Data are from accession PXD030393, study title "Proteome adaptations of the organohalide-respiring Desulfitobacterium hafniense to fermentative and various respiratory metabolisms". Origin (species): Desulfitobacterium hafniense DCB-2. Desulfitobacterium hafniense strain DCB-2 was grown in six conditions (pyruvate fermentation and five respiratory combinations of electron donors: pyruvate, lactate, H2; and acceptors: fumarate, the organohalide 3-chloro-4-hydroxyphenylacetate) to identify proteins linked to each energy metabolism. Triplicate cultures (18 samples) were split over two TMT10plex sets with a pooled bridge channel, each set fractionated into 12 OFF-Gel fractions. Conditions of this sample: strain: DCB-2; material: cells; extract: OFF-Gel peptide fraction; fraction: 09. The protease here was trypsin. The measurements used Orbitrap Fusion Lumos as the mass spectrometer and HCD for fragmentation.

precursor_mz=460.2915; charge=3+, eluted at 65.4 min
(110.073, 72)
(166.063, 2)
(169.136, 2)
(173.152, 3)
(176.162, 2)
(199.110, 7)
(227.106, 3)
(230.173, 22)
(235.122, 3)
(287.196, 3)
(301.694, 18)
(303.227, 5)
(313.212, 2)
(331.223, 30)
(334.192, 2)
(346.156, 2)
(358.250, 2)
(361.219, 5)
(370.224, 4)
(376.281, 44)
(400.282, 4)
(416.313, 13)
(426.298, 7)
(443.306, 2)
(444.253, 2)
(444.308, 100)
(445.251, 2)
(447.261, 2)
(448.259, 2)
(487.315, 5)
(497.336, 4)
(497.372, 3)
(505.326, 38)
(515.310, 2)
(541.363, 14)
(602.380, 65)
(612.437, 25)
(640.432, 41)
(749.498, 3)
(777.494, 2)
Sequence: (tmt)-TIPVHPEK(tmt)
Assignment confidence: confident
Alternatives: none
Error: +10.2 ppm
Share of listed intensity explained: 93%
Backbone bonds with an ion: 7 of 7
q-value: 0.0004
Protein: Ribose-phosphate pyrophosphokinase (prs, B8FY56)
Position in protein: 274-281
Peptide ends: one end was not made by the enzyme
Order not fixed by the main ion series: none
Labelled peaks:
376.281 → y1
505.326 → y2
602.380 → y3
301.694 → y3++
370.224 → y4++
331.223 → b1
444.308 → b2
541.363 → b3
640.432 → b4
777.494 → b5
487.315 → y2-H2O
361.219 → y4-H2O++
426.298 → b2-H2O
303.227 → a1
416.313 → a2
612.437 → a4
749.498 → a5
199.110 → PE-CO internal
227.106 → PE internal
235.122 → HP internal
334.192 → PVH internal
110.073 → H immonium
230.173 → tag ion